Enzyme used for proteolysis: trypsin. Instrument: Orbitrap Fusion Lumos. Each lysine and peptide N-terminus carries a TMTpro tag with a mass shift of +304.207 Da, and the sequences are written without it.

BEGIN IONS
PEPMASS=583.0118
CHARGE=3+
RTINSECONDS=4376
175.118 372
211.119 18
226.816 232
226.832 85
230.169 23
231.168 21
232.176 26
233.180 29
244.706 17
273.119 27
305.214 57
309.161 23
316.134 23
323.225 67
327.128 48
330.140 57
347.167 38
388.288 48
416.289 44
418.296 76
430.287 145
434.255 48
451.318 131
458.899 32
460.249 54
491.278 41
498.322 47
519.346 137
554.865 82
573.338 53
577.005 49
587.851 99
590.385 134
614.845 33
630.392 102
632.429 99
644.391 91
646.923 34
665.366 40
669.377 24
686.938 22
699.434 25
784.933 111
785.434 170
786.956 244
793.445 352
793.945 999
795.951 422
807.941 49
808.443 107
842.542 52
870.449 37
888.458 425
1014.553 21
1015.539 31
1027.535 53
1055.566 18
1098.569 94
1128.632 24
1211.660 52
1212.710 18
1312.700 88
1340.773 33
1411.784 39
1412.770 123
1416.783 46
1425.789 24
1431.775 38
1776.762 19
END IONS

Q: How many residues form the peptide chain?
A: Length: 13 residues.

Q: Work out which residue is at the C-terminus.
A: Arginine, symbol R.

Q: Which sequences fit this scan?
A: {"LTIARPSMLLGDR": "99%"}

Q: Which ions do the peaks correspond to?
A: y1 at 175.118, y2-NH3 at 273.119, intact tag at 305.214, internal-PSM at 316.134, y3-NH3 at 330.140, y3 at 347.167, b1 at 418.296, b5²⁺ at 430.287, y4 at 460.249, b2 at 519.346, y5 at 573.338, precursor-H2O³⁺ at 577.005, b8²⁺ at 587.851, y11²⁺ at 614.845, b3 at 632.429, b9²⁺ at 644.391, y12²⁺ at 665.366, b12²⁺ at 786.956, b5-NH3 at 842.542, y8-H2O at 870.449, y8 at 888.458, y9-NH3 at 1027.535, y10-NH3 at 1098.569, y11-NH3 at 1211.660, y12-NH3 at 1312.700

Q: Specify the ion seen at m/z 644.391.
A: m/z 644.391: b9²⁺, the first 9 residues (LTIARPSML), charge 2+.

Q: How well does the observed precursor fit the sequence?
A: Error in ppm: -0.6 (calculated m/z 583.0122).

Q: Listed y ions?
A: y1, y3, y4, y5, y8, y11 and y12.

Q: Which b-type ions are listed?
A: b1, b2, b3, b5, b8, b9 and b12.